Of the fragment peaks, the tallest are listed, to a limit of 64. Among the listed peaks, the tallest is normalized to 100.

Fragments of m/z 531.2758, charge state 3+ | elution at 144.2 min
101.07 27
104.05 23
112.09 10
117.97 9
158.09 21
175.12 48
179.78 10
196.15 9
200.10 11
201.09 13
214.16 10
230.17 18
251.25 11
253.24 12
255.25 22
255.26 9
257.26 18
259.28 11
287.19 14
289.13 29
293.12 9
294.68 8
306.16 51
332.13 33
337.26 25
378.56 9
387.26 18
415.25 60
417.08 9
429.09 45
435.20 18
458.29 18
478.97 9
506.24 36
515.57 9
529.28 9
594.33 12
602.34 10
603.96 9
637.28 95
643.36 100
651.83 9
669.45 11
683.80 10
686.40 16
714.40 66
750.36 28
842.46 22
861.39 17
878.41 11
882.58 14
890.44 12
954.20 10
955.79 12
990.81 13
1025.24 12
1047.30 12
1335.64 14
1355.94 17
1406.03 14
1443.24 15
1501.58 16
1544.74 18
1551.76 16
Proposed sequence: (tmt)-GQDLAQIMAEMR, 99%
Formula: C63[13C]4H115N18[15N]O21S2
Mass error: -0.3 ppm
Matched intensity: 60%
Protein's organism: Cyprinodon variegatus
Precursor neutral mass: 1590.806 Da
Interpreted peaks: 101.07 is imm Q; 104.05 is imm M; 112.09 is imm R-17; 158.09 is y1-17; 175.12 is y1; 200.10 is int(AQ); 201.09 is int(AE); 230.17 is intact tag; 287.19 is b1; 289.13 is y2-17; 306.16 is y2; 332.13 is int(MAE); 387.26 is a2; 415.25 is b2; 435.20 is y3; 506.24 is y4; 637.28 is y5; 643.36 is b4; 686.40 is a5; 714.40 is b5; 750.36 is y6; 842.46 is b6; 861.39 is y7-17; 878.41 is y7

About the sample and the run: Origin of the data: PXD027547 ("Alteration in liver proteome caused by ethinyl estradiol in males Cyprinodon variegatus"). The analysed material came from Cyprinodon variegatus. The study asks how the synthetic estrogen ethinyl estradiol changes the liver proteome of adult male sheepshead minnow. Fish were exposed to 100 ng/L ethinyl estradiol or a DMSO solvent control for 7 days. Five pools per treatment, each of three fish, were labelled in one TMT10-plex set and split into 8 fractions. Digestion enzyme: trypsin. Measured on LTQ Orbitrap Elite.